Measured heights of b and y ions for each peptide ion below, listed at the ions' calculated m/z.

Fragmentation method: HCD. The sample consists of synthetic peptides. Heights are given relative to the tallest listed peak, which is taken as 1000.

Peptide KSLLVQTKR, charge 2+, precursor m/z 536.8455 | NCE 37
175.1190 / 834 [y1]
216.1343 / 57 [b2]
329.2183 / 42 [b3]
372.7400 / 45 [y6++]
404.2616 / 80 [y3]
442.3024 / 44 [b4]
472.7980 / 64 [y8++]
532.3202 / 300 [y4]
631.3886 / 539 [y5]
744.4727 / 472 [y6]
857.5567 / 436 [y7]
944.5887 / 1000 [y8]

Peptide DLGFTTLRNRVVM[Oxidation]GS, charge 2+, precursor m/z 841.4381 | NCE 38
106.0499 / 95 [y1]
163.0713 / 120 [y2]
229.1183 / 768 [b2]
286.1397 / 1000 [b3]
310.1067 / 87 [y3]
433.2082 / 121 [b4]
534.2559 / 58 [b5]
587.8200 / 472 [b10++]
625.3377 / 32 [y11++]
637.3542 / 86 [b11++]
686.8884 / 71 [b12++]
783.9247 / 148 [y14++]
788.9169 / 120 [b14++]
904.4887 / 135 [b8]
1018.5316 / 48 [b9]

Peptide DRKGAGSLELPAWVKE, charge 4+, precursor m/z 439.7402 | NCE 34
148.0604 / 310 [y1]
272.1353 / 71 [b2]
276.1554 / 826 [y2]
281.1552 / 52 [y4++]
293.1588 / 23 [b6++]
336.6748 / 57 [b7++]
365.2001 / 685 [y6++]
375.2238 / 330 [y3]
393.2169 / 327 [b8++]
400.2303 / 72 [b3]
457.2518 / 48 [b4]
457.7382 / 1000 [b9++]
514.2802 / 586 [b10++]
528.2889 / 69 [b5]
561.3031 / 400 [y4]
562.8066 / 23 [b11++]
585.3104 / 91 [b6]
598.3251 / 41 [b12++]
632.3402 / 318 [y5]
672.3423 / 87 [b7]
729.3930 / 241 [y6]
785.4265 / 126 [b8]
914.4690 / 222 [b9]
1027.5531 / 18 [b10]

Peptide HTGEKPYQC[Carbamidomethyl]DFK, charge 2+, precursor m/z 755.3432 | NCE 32
147.1128 / 233 [y1]
239.1139 / 1000 [b2]
294.1812 / 787 [y2]
296.1353 / 45 [b3]
409.2082 / 100 [y3]
425.1779 / 236 [b4]
543.2579 / 36 [y8++]
553.2729 / 240 [b5]
569.2388 / 248 [y4]
608.7562 / 121 [b10++]
636.2899 / 59 [y10++]
682.2904 / 44 [b11++]
686.8137 / 196 [y11++]
697.2974 / 132 [y5]
813.3890 / 58 [b7]
860.3607 / 90 [y6]
941.4476 / 94 [b8]
957.4135 / 973 [y7]
1085.5084 / 178 [y8]
1214.5510 / 51 [y9]
1216.5051 / 242 [b10]
1271.5725 / 499 [y10]
1363.5736 / 29 [b11]
1372.6201 / 230 [y11]

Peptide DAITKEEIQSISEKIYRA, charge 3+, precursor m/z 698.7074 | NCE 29
187.0713 / 348 [b2]
300.1554 / 358 [b3]
401.2031 / 147 [b4]
409.2194 / 165 [y3]
433.7402 / 264 [y7++]
514.7666 / 94 [b9++]
522.3035 / 219 [y4]
533.7982 / 271 [y9++]
558.2826 / 107 [b10++]
597.8275 / 449 [y10++]
650.3984 / 305 [y5]
654.3695 / 1000 [y11++]
718.8908 / 138 [y12++]
779.4410 / 185 [y6]
783.4121 / 446 [y13++]
847.4596 / 639 [y14++]
866.4730 / 631 [y7]
897.9835 / 992 [y15++]
954.5255 / 601 [y16++]
1066.5891 / 261 [y9]
1194.6477 / 257 [y10]

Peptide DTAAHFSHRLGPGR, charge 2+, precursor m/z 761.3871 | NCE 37
175.1190 / 526 [y1]
217.0819 / 89 [b2]
232.1404 / 31 [y2]
288.1190 / 126 [b3]
329.1932 / 67 [y3]
359.1561 / 42 [b4]
386.2146 / 191 [y4]
496.2150 / 185 [b5]
499.2987 / 219 [y5]
512.2414 / 37 [b9++]
513.7832 / 42 [y9++]
582.3127 / 145 [y10++]
617.8312 / 85 [y11++]
643.2834 / 102 [b6]
653.3498 / 73 [y12++]
674.3312 / 126 [b13++]
703.8737 / 1000 [y13++]
792.4587 / 46 [y7]